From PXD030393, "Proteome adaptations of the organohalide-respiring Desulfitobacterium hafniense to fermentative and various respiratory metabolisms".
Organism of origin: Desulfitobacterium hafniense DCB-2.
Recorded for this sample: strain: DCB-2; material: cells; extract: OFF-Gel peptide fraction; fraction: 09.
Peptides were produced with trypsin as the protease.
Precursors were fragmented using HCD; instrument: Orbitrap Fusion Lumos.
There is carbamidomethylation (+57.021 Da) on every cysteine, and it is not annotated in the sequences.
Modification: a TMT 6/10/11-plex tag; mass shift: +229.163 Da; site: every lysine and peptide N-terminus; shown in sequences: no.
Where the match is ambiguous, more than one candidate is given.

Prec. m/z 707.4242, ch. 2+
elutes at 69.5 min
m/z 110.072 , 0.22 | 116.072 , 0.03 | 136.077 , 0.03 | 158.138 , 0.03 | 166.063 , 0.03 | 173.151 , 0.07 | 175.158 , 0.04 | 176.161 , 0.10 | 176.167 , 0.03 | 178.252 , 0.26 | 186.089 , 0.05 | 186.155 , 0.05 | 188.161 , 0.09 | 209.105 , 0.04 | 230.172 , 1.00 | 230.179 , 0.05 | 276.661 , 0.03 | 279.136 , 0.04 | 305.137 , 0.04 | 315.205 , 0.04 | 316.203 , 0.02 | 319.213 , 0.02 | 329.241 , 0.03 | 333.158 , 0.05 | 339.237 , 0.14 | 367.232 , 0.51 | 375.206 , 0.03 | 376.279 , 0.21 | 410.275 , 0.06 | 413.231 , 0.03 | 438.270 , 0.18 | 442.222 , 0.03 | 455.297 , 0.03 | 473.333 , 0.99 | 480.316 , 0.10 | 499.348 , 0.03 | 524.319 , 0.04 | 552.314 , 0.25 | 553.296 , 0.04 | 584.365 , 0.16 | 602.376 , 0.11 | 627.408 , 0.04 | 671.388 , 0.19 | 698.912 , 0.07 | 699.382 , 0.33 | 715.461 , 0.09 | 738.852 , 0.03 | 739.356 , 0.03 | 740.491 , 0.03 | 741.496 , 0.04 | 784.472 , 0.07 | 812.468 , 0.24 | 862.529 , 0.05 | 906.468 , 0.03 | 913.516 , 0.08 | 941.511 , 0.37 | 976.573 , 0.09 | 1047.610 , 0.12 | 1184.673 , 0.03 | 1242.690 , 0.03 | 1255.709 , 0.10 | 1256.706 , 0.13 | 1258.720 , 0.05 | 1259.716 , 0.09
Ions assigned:
y1+ +K 376.28
y2+ +P 473.33
y3+ +E 602.38
y4+ +L 715.46
y5+ +F 862.53
y6+ +N 976.57
y7+ +A 1047.61
b1+ +H 367.23
b2+ +A 438.27
b3+ +N 552.31
b4+ +F 699.38
b5+ +L 812.47
b6+ +E 941.51
y3-H2O+ 584.37
a1+ 339.24
a2+ 410.28
a3+ 524.32
a4+ 671.39
a5+ 784.47
a6+ 913.52
prec-NH3++ 698.91
int. AN 186.09
int. ANF 333.16
int. NFL 375.21
H immonium 110.07
whole tag 230.17
Best candidate: HANFLEPK
Reliability: 0.99
Modifications: only the fixed ones; Elemental formula: C60[13C]8H106N14[15N]2O16; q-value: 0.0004; Protein match: Gamma-glutamyltransferase (Dhaf_3867, B8FS95); Position in protein: 404-411; Organism: Desulfitobacterium hafniense; Precursor neutral mass: 1412.834 Da